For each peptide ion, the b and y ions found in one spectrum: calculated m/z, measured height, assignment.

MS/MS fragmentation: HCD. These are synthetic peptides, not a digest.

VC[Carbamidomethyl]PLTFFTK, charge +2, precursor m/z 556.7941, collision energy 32
147.113 3 y1
248.160 6 y2
260.106 43 b2
395.229 12 y3
427.245 21 y7^2
507.260 10 y8^2
542.297 11 y4
643.345 21 y5
756.429 10 y6
853.482 100 y7
1013.512 2 y8

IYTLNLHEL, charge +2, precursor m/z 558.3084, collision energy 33
132.102 21 y1
261.145 7 y2
277.155 35 b2
398.203 70 y3
511.287 14 y4
625.330 30 y5
738.414 28 y6
839.462 100 y7
984.515 14 b8
1002.525 35 y8

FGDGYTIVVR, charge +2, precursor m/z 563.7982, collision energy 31
175.119 19 y1
205.097 39 b2
274.187 11 y2
320.124 22 b3
373.256 25 y3
377.146 9 b4
486.340 30 y4
540.209 3 b5
587.388 100 y5
750.451 27 y6
807.472 58 y7
922.499 61 y8
979.521 77 y9